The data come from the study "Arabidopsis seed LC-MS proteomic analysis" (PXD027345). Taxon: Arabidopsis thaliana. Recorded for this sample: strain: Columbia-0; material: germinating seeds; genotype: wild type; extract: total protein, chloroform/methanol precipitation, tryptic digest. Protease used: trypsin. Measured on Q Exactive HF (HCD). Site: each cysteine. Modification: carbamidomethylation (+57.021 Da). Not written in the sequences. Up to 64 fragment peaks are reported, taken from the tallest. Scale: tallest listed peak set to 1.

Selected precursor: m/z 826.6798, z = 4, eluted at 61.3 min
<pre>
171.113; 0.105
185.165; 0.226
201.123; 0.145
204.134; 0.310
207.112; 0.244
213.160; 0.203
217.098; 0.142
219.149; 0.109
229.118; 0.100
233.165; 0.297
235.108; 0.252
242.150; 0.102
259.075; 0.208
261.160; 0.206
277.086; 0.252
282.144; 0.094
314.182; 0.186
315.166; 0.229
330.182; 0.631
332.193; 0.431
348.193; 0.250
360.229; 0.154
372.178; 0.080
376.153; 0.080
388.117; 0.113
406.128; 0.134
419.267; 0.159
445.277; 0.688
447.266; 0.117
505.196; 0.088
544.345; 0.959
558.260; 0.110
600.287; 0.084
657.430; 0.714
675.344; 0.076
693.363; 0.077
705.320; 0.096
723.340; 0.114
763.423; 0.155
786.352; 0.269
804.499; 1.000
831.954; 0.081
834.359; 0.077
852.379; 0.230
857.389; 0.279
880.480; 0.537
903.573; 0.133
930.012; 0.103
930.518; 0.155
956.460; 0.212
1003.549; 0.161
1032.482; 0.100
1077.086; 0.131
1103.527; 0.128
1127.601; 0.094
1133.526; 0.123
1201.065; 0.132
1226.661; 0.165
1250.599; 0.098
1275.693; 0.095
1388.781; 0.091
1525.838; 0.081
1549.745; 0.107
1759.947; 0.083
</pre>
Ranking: {"FSLVEM(+15.99)EPTTFFVPHHLDADAVFIVLQGK": 0.99}
Backbone bonds with an ion: 20 of 28
Neutral mass: 3302.690 Da
What each peak is:
internal AV	171.113
internal LV-CO	185.165
internal SL	201.123
y2	204.134
a2	207.112
internal LV	213.160
b2-H2O	217.098
internal VE	229.118
internal FI-CO	233.165
b2	235.108
internal LQ	242.150
internal EM(+15.99)-H2O	259.075
internal FI	261.160
internal EM(+15.99)	277.086
y3-H2O	314.182
y3-NH3	315.166
b3-H2O	330.182
y3	332.193
b3	348.193
internal VFI	360.229
internal PHH	372.178
internal VEM(+15.99)	376.153
internal EM(+15.99)E-H2O	388.117
internal EM(+15.99)E	406.128
y4	445.277
internal VEM(+15.99)E	505.196
y5	544.345
internal PHHLD	600.287
y6	657.430
internal PTTFFV	693.363
b6	723.340
y14++	763.423
y7	804.499
y15++	831.954
b7	852.379
y16++	880.480
y8	903.573
y17++	930.012
y17++ isotope	930.518
y18++	1003.549
b9-H2O	1032.482
y19++	1077.086
y20++	1127.601
b10-H2O	1133.526
b21++	1201.065
y22++	1226.661
b22++	1250.599
y12	1275.693
y13	1388.781
y14	1525.838
y16	1759.947